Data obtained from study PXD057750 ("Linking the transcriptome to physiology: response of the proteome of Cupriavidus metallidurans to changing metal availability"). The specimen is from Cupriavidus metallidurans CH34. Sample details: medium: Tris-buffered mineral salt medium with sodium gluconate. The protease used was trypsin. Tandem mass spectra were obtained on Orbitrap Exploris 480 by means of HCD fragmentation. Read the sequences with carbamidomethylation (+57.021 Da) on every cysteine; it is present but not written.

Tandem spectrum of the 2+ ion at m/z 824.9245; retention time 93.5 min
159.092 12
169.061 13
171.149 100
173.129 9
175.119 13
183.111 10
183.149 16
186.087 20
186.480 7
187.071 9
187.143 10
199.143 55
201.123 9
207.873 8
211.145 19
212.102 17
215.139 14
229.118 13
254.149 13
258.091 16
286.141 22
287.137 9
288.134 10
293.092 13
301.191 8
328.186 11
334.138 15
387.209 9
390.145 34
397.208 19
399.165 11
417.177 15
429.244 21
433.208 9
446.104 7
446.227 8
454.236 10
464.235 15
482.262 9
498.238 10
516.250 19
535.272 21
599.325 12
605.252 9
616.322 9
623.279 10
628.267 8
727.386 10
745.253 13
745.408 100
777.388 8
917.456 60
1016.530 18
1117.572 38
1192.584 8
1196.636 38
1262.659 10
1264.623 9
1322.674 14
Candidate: VVEGFTVGDPLADTTK
How sure: almost certain, 99%
Mods: none; Monoisotopic mass: 1647.8356 Da; Matched intensity: 55%; Bond coverage: 8 of 15; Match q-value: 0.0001; From protein: Betaine-aldehyde dehydrogenase (betB, Q1LN16); Location: 302-317
Annotated peaks: 169.061 -> int(EG-H2O) | 171.149 -> a2 | 173.129 -> int(TV-CO) | 183.111 -> int(TV-H2O) | 183.149 -> int(PL-CO) | 187.071 -> int(EG) | 199.143 -> b2 | 201.123 -> int(TV) | 211.145 -> int(PL) | 229.118 -> int(VE) | 286.141 -> int(VEG) | 328.186 -> b3 | 334.138 -> int(EGF) | 397.208 -> int(DPLA) | 433.208 -> int(VEGF) | 446.227 -> y4-H2O | 464.235 -> y4 | 535.272 -> y5 | 745.408 -> y7 | 917.456 -> y9 | 1016.530 -> y10 | 1117.572 -> y11